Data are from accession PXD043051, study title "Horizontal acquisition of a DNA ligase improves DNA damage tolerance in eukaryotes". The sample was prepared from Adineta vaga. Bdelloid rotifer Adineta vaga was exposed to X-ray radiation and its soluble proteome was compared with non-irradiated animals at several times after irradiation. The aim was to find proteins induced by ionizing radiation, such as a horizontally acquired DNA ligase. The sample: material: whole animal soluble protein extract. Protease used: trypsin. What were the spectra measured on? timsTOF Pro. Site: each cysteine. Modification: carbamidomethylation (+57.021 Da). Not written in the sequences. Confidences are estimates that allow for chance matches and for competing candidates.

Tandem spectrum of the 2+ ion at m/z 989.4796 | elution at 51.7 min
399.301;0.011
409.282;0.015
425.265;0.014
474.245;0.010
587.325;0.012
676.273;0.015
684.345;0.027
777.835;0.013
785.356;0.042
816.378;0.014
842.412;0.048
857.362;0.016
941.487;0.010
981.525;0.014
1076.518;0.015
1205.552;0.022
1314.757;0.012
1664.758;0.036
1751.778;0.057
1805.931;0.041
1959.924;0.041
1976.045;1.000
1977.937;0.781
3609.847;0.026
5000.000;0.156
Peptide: LISICGEESFGTGSDHIR
Chance of being right: 90%
Modified residues: only the fixed ones | Molecular formula: C83H132N24O30S | Precursor error: +9.3 ppm | Intensity explained: 42% | Bonds covered: 8 of 17 | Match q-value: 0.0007 | Order not fixed by the main ion series: I4-C5, G6-E7, S9-F10, G11-T12, G13-D15, H16-R18
Assigned peaks:
y3: 425.27
y6: 684.35
y8: 842.41
y10: 1076.52
y11: 1205.55
y15: 1664.76
y16: 1751.78
b5: 587.33
b4-H2O: 409.28
parent: 1977.94